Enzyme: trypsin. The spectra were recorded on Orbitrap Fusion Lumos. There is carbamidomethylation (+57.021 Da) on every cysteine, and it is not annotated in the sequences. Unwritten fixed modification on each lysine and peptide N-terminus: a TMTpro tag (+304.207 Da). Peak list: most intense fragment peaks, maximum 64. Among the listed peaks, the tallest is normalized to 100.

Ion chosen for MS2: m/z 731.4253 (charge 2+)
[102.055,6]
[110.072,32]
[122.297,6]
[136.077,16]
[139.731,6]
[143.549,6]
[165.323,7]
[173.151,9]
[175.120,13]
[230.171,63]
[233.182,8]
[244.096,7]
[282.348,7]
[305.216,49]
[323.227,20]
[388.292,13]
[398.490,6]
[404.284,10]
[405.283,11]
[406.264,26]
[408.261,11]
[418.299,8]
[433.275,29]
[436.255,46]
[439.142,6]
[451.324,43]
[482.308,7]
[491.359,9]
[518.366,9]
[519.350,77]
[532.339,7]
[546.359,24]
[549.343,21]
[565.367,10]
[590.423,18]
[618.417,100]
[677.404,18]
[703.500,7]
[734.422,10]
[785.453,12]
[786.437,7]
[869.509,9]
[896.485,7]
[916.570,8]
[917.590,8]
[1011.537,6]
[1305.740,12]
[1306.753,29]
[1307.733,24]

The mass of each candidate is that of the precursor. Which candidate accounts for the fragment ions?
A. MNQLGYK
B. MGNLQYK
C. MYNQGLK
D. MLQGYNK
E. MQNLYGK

D, that is, MLQGYNK.

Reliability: 0.99
Peaks accounted for:
imm. Y 136.077
cleaved tag 305.216
a1 408.261
b1 436.255
y1 451.324
b2 549.343
y2 565.367
b3 677.404
b4 734.422
y4 785.453
y5-NH3 896.485
b6 1011.537